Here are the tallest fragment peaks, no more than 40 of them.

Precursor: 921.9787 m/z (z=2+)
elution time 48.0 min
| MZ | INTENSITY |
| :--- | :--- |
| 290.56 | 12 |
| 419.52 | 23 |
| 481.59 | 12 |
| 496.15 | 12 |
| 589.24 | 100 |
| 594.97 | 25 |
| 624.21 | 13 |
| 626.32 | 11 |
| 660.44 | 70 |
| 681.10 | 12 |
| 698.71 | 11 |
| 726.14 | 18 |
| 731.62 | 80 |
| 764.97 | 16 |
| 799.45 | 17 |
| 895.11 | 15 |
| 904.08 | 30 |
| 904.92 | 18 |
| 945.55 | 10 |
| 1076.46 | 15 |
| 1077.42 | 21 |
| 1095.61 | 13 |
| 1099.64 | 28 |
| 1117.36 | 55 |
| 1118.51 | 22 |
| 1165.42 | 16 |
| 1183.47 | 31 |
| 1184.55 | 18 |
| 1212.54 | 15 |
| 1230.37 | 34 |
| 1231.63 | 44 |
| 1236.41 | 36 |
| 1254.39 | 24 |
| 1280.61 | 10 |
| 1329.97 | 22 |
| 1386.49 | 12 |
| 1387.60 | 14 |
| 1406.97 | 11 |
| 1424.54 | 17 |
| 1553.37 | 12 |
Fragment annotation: 496.15 b5-18 | 589.24 y5 | 594.97 b6-18 | 660.44 y6 | 726.14 b7 | 945.55 y9 | 1117.36 y11 | 1118.51 y11 13C | 1165.42 b12-18 | 1183.47 b12 | 1184.55 b12 13C | 1212.54 y12-18 | 1230.37 y12 | 1236.41 b13-18 | 1254.39 b13 | 1386.49 y14 | 1424.54 b15
Leading candidate: EVLDGVLGDTLAAGLEDR, probability 99%
Modified residues: none | Molecular formula: C78H131N21O30 | Calculated mass: 1841.9371 Da | Precursor error: +3.1 ppm | Explained intensity: 53% | Bonds covered: 7 of 17 | Organism: Anaerotignum neopropionicum | Observed mass: 1841.943 Da | Cleavage: one end was not made by the enzyme

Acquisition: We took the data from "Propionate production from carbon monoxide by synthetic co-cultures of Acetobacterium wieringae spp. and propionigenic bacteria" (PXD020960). Organisms in this study: Acetobacterium wieringae and Anaerotignum neopropionicum DSM 3847. Experimental condition: strain: Acetobacterium wieringae strain JM + Anaerotignum neopropionicum DSM 3847; material: cell pellet; treatment: carbon monoxide with 20 mM acetate; medium: basal medium with 1 mM formate, 0.1 g/L yeast extract, 20 mM acetate, CO/N2/CO2 (50:30:20) headspace; time: day 15; extract: SDS lysate, in-gel trypsin digest; fraction: gel slice 3. The protease here was trypsin. MS2 spectra: CID, acquired on LTQ Orbitrap. Fragment m/z values are accurate only to about 0.5.